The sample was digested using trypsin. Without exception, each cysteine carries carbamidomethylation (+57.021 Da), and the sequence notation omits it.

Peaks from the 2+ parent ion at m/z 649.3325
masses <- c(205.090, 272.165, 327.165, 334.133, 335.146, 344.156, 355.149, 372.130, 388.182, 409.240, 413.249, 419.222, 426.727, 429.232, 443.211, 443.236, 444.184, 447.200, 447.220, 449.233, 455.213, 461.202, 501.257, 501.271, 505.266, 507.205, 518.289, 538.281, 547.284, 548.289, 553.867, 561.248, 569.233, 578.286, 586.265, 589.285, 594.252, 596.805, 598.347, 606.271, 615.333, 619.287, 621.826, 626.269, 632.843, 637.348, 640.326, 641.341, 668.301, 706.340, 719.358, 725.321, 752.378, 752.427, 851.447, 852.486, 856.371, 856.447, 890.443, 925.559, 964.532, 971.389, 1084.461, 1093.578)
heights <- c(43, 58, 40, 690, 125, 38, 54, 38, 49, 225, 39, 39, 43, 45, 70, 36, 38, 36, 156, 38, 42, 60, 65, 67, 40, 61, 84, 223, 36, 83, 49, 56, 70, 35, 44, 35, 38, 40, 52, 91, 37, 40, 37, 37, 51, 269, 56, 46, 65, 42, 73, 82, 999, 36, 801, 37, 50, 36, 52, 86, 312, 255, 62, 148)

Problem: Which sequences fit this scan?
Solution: GFELVDVEYVK
Confidence: confident

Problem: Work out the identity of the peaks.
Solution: 334.13 b3 | 409.24 y3 | 419.22 a4 | 443.21 int. VDVE | 447.22 b4 | 507.21 int. DVEY | 538.28 y4 | 547.28 y9^2 | 637.35 y5 | 640.33 parent-H2O^2 | 752.38 y6 | 851.45 y7 | 964.53 y8 | 1093.58 y9
Likely co-fragmented peptide: TLLDMGVDCFK, 2+, precursor 649.80. Ions: 569.23 y4 | 668.30 y5 | 725.32 y6 | 971.39 y8